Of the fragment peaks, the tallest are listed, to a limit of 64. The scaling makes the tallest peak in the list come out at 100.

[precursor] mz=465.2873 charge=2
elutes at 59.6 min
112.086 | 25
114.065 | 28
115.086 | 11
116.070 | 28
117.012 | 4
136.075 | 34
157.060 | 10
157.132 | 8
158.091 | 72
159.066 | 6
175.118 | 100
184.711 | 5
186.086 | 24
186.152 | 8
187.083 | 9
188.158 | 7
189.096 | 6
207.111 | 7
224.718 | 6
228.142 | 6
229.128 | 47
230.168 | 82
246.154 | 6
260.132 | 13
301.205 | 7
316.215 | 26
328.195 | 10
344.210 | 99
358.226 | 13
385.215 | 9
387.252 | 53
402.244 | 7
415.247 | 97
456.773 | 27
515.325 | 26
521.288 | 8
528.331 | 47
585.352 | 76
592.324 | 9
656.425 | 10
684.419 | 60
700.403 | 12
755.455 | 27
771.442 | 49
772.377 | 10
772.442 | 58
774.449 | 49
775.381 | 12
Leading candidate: (+229.16)-NAIGVAR
Reliability: 0.98
Modified residues: a TMT 6/10/11-plex tag on the N-terminus
Molecular formula: C37[13C]4H73N12[15N]O11
Calculated monoisotopic mass: 928.5657 Da
Error: -6.1 ppm
Backbone bonds with an ion: 6 of 6
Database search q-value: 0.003
Fragment assignments:
112.086 | 25 [Imm-R-NH3]
114.065 | 28 [none]
115.086 | 11 [none]
116.070 | 28 [none]
117.012 | 4 [none]
136.075 | 34 [none]
157.060 | 10 [none]
157.132 | 8 [none]
158.091 | 72 [y(1)-NH3]
159.066 | 6 [none]
175.118 | 100 [y(1)]
184.711 | 5 [none]
186.086 | 24 [none]
186.152 | 8 [none]
187.083 | 9 [none]
188.158 | 7 [none]
189.096 | 6 [none]
207.111 | 7 [none]
224.718 | 6 [none]
228.142 | 6 [y(2)-H2O]
229.128 | 47 [y(2)-NH3]
230.168 | 82 [tag ion]
246.154 | 6 [y(2)]
260.132 | 13 [none]
301.205 | 7 [none]
316.215 | 26 [a(1)]
328.195 | 10 [y(3)-NH3]
344.210 | 99 [b(1)]
358.226 | 13 [none]
385.215 | 9 [y(4)-NH3]
387.252 | 53 [a(2)]
402.244 | 7 [y(4)]
415.247 | 97 [b(2)]
456.773 | 27 [precursor-NH3²⁺]
515.325 | 26 [y(5)]
521.288 | 8 [none]
528.331 | 47 [b(3)]
585.352 | 76 [b(4)]
592.324 | 9 [none]
656.425 | 10 [a(5)]
684.419 | 60 [b(5)]
700.403 | 12 [none]
755.455 | 27 [b(6)]
771.442 | 49 [none]
772.377 | 10 [none]
772.442 | 58 [none]
774.449 | 49 [none]
775.381 | 12 [none]

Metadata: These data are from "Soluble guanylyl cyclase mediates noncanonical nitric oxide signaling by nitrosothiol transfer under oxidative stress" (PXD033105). Organisms in this study: Mus musculus and Rattus norvegicus. Enzymatic digestion was performed using trypsin. Spectra from Q Exactive HF.